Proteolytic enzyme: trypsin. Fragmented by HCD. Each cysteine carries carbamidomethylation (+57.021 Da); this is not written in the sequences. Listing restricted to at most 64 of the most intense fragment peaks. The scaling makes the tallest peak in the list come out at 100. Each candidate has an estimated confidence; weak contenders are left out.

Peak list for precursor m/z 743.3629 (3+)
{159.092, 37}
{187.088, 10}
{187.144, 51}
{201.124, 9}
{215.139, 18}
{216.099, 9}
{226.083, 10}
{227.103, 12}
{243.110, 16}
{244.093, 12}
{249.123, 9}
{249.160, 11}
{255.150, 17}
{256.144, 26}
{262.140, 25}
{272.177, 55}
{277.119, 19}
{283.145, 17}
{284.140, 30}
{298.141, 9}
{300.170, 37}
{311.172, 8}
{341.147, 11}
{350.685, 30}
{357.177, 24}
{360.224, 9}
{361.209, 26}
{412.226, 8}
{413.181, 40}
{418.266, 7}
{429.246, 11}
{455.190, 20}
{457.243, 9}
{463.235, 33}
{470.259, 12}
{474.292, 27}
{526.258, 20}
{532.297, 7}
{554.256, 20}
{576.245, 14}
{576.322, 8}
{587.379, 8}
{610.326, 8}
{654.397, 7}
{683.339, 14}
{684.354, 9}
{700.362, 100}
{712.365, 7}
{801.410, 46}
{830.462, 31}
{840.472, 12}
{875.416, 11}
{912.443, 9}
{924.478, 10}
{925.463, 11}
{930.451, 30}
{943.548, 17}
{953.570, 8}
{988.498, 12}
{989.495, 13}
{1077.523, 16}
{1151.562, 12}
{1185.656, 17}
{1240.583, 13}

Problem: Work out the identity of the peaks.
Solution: 700.362 is y6, 272.177 is a2, 801.410 is y7, 413.181 is int PWE, 300.170 is b2, 159.092 is imm W, 463.235 is b3, 350.685 is y6^2+, 930.451 is y8, 554.256 is int PENNV, 455.190 is int PENN, 1077.523 is y9, 576.245 is int PWEY, 683.339 is y6-NH3, 989.495 is b7 isotope, 1240.583 is y10, 988.498 is b7, 1151.562 is b8, 341.147 is int PEN, 457.243 is y4-NH3, 360.224 is y3, 912.443 is y8-H2O, 576.322 is b4

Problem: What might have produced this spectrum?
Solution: WIYLPWEYFETPENNVK - 99%

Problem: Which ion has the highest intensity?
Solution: m/z 700.362 is y6: the last 6 residues (PENNVK), charge 1+.

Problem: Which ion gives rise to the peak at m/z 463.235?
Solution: m/z 463.235 is identified as b3, representing the first 3 residues (WIY), charge 1+.